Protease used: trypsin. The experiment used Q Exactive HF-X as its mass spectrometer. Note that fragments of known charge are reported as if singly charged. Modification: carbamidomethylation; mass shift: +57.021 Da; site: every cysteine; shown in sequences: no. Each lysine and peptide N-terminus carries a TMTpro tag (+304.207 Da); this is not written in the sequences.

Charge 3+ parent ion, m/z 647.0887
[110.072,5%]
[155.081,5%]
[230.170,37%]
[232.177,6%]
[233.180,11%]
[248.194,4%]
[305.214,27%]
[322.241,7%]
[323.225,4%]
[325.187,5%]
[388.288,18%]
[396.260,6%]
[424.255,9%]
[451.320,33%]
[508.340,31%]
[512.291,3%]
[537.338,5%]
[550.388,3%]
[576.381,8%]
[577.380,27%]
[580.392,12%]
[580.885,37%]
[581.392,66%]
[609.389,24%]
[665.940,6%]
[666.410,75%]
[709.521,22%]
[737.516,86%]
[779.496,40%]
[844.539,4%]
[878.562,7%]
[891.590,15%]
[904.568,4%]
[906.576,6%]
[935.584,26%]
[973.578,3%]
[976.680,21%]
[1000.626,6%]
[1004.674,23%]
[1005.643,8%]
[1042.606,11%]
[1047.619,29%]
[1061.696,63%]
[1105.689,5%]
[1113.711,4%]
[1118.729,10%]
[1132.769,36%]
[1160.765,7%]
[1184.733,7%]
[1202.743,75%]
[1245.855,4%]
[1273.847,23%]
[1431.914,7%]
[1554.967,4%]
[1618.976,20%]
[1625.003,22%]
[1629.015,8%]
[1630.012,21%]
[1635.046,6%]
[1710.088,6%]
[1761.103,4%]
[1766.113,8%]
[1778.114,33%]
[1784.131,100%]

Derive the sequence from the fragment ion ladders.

Precursor (3+) at m/z 647.0887: neutral mass 1938.244 Da.

The y ions, taken from the C-terminus, build up from water plus a proton (19.018):
y1 451.320: +432.302 = K(+304.21)
y2 508.340: +57.020 = G
y3 609.389: +101.049 = T
y4 666.410: +57.021 = G
y5 779.496: +113.086 = L/I
y6 878.562: +99.066 = V
y7 935.584: +57.022 = G
y9 1105.689: +170.105 = a gap that fits A + V, or G + L/I (order open)
y10 1202.743: +97.054 = P
Gap from the last y ion to MH+: 736.51 = K(+304.21) with the terminal +304.21

b ladder as read from the N-terminus, with a proton (1.007) as the base:
b1 737.516: +736.509 = K(+304.21) with the terminal +304.21
b3 891.590: +154.074 = a gap that fits G + P (order open)
b4 1004.674: +113.084 = L/I
b5 1061.696: +57.022 = G
b6 1160.765: +99.069 = V
b7 1273.847: +113.082 = L/I
b9 1431.914: +158.067 = a gap that fits A + S, or G + T (order open)
From the last b ion up to MH+ less water: 489.33 = a gap that fits G + K(+304.21) (order open)

The complement of y 1105.689 lies 57.02 from b 891.590: G

The spectrum is assigned to KPGIGVIGTGK, calculated mass 1938.245 Da. Telling L from I takes more than these masses.

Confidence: 99%
Peak identities:
* 737.516 = b1
* 1202.743 = y10
* 666.410 = y4
* 1061.696 = b5
* 779.496 = y5
* 580.885 = b6++
* 1132.769 = a6
* 451.320 = y1
* 508.340 = y2
* 305.214 = tag ion
* 935.584 = y7
* 609.389 = y3
* 1004.674 = b4
* 1273.847 = b7
* 709.521 = a1
* 976.680 = a4
* 891.590 = b3
* 424.255 = int PGIGV
* 1431.914 = b9
* 1160.765 = b6
* 878.562 = y6
* 1184.733 = y10-H2O
* 665.940 = b8++
* 325.187 = int PGIG
* 537.338 = int PGIGVI
* 155.081 = int PG
* 1105.689 = y9
* 1245.855 = a7